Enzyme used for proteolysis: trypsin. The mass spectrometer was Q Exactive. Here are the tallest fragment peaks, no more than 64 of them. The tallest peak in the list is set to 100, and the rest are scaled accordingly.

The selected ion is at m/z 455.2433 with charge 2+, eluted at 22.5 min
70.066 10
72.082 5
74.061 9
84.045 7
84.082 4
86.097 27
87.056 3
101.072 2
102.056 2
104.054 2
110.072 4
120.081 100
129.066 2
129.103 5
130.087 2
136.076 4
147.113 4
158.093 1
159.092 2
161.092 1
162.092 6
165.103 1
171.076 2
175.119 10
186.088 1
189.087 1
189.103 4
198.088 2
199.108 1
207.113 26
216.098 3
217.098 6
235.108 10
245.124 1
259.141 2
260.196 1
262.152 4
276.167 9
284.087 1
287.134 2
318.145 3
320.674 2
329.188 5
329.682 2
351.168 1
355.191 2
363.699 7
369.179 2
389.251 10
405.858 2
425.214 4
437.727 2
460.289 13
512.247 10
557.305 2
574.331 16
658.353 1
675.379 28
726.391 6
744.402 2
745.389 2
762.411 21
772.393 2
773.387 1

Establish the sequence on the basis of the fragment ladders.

The precursor at m/z 455.2433, charge 2+, has a neutral mass of 908.472 Da.

y series, read from the C-terminus, beginning at water plus a proton (19.018):
y1 175.119: +156.101 = R
y2 276.167: +101.048 = T
y3 389.251: +113.084 = L/I
y4 460.289: +71.038 = A
y5 574.331: +114.042 = N
y6 675.379: +101.048 = T
y7 762.411: +87.032 = S
Remainder from the last y ion to MH+: 147.07 = F

The peptide in the match is FSTNALTR, at 908.472 Da by calculation. These steps cannot tell L from I.

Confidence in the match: very strong, 99%
Ions assigned:
imm T 74.061
imm L/I 86.097
imm N 87.056
imm F 120.081
y_1-NH3 158.093
int. ST-CO 161.092
int. ST-H2O 171.076
y_1 175.119
int. NA 186.088
int. ST 189.087
int. TN-H2O 198.088
a_2 207.113
int. TN 216.098
b_2-H2O 217.098
b_2 235.108
y_2-NH3 259.141
y_2 276.167
int. TNA 287.134
b_3-H2O 318.145
y_6-H2O 2+ 329.188
y_6-NH3 2+ 329.682
y_3 389.251
y_4 460.289
y_5-NH3 557.305
y_5 574.331
y_6-NH3 658.353
y_6 675.379
y_7-H2O 744.402
y_7-NH3 745.389
y_7 762.411